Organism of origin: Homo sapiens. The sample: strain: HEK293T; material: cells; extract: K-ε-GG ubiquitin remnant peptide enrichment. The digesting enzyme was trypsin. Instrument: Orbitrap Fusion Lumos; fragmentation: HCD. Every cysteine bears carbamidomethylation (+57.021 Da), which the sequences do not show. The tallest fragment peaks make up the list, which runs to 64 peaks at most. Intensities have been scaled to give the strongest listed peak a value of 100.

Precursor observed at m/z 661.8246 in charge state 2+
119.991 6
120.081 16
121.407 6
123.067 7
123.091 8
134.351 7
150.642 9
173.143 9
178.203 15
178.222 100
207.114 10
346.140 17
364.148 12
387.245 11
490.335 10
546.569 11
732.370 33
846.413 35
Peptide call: FSEINPDMK[+114.0429]K, 0.80; else FSEINPDMKK[+114.0429], 0.10
Localization is not certain.
Protein match: Adhesion G protein-coupled receptor E5 (ADGRE5, P48960)
Location: 722-731
Organism: Homo sapiens
Precursor neutral mass: 1321.635 Da
Explained peaks (top candidate): y6 (846.413), y5 (732.370), b3-H2O (346.140), imm F (120.081), b3 (364.148), a2 (207.114)